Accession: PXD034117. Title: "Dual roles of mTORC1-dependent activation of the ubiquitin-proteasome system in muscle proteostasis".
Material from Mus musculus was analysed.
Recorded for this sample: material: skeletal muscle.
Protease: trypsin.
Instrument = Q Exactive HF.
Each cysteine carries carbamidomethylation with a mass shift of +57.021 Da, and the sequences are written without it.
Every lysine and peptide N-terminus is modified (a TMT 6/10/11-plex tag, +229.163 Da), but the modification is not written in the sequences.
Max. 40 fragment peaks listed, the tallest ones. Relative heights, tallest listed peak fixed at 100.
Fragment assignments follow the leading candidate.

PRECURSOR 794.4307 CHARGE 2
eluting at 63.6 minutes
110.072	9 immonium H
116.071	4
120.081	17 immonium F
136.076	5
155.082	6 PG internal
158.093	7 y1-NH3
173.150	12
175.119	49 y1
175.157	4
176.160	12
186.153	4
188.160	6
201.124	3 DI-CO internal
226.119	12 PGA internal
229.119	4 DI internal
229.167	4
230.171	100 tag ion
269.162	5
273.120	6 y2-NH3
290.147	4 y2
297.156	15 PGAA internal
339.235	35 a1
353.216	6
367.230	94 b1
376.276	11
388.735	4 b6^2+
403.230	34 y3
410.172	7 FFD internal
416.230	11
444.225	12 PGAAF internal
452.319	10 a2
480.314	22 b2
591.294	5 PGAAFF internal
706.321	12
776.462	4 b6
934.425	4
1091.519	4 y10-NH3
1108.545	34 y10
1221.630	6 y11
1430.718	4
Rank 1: HIPGAAFFDIDR
How sure: 99%
Chemical formula: C71[13C]4H111N18[15N]O19 | Intensity explained: 83% | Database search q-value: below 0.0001 | Protein: 3-mercaptopyruvate sulfurtransferase (Mpst, Q99J99) | Protein positions: 53-64 | Taxon: Mus musculus | Neutral mass: 1586.847 Da